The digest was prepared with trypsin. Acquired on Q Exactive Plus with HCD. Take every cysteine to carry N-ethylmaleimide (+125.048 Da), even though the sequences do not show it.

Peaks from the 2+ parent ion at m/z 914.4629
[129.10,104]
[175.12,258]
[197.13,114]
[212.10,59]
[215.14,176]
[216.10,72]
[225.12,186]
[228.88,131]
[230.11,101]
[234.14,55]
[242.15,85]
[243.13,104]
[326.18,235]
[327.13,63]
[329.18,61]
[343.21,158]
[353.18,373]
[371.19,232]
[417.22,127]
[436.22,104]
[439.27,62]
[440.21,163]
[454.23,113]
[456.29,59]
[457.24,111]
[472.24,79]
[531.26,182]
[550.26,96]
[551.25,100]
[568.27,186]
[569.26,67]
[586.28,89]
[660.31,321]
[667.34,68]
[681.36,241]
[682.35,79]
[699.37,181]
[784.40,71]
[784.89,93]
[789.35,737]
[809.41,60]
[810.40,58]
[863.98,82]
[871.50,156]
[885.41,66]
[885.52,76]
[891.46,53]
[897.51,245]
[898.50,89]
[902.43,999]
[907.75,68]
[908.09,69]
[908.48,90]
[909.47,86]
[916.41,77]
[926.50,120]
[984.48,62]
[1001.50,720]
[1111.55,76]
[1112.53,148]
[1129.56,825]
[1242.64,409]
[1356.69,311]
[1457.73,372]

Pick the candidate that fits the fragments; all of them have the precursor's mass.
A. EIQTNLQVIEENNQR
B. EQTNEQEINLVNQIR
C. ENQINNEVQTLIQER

A; EIQTNLQVIEENNQR. Matching the b and y ions to the spectrum gives 17 for A, 1 for B and 1 for C.

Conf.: 99%
Fragment assignments: 902.43 (y7), 1129.56 (y9), 789.35 (y6), 1001.50 (y8), 1242.64 (y10), 353.18 (b3-H2O), 1457.73 (y12), 660.31 (y5), 1356.69 (y11), 175.12 (y1), 681.36 (b6-H2O), 371.19 (b3), 568.27 (b5-H2O), 225.12 (b2-H2O), 531.26 (y4), 699.37 (b6), 215.14 (a2), 1112.53 (y9-NH3), 417.22 (y3), 926.50 (b8), 454.23 (b4-H2O), 457.24 (int(IQTN)), 243.13 (b2), 230.11 (int(QT)), 784.89 (y13-NH3++), 908.48 (b8-H2O), 898.50 (a8), 586.28 (b5), 909.47 (b8-NH3), 242.15 (int(IQ)), 472.24 (b4), 1111.55 (y9-H2O), 216.10 (int(TN)), 784.40 (y13-H2O++), 569.26 (b5-NH3), 885.41 (y7-NH3), 984.48 (y8-NH3), 329.18 (int(TNL)), 809.41 (b7-H2O), 212.10 (int(QT-H2O)), 810.40 (b7-NH3)